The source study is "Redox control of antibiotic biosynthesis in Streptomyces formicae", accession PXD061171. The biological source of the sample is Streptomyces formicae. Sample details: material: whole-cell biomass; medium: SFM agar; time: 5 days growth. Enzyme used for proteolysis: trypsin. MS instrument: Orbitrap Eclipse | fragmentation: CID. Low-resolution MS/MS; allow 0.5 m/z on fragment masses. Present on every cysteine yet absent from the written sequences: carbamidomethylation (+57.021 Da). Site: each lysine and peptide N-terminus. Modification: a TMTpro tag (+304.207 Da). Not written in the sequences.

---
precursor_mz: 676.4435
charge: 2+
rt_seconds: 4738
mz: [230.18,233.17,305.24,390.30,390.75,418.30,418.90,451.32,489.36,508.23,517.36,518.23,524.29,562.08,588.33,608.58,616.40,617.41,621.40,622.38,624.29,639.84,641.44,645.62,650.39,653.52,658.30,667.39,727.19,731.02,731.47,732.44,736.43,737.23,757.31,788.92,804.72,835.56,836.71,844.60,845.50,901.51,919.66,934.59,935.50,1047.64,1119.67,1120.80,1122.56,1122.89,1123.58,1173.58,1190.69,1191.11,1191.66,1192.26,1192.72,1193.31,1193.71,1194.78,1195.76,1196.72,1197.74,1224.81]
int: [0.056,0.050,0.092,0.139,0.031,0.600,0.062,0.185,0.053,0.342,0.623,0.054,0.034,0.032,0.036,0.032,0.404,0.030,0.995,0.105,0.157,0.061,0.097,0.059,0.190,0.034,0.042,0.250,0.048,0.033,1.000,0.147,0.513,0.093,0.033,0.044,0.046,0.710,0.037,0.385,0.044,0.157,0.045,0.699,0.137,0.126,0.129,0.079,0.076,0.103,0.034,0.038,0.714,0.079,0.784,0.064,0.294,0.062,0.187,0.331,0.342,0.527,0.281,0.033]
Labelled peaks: {"y1": 451.32, "y2": 508.23, "y3": 621.40, "y4": 736.43, "y5": 835.56, "y6": 934.59, "b1": 418.30, "b2": 517.36, "b3": 616.40, "b4": 731.47, "b5": 844.60, "b6": 901.51, "a1": 390.30, "a2": 489.36, "precursor-H2O++": 667.39, "b2 13C": 518.23, "b3 13C": 617.41, "y3 13C": 622.38, "b4 13C": 732.44, "y5 13C": 836.71, "b5 13C": 845.50, "y6 13C": 935.50}
What it could be:
#1 LVVDLGK	very strong, 99%
Modified residues: only the fixed ones | Elemental formula: C50[13C]14H112N10[15N]4O16 | Mass error: -0.5 ppm | Explained intensity: 57% | Bond coverage: 6 of 6 | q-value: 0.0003 | Order taken from the database: none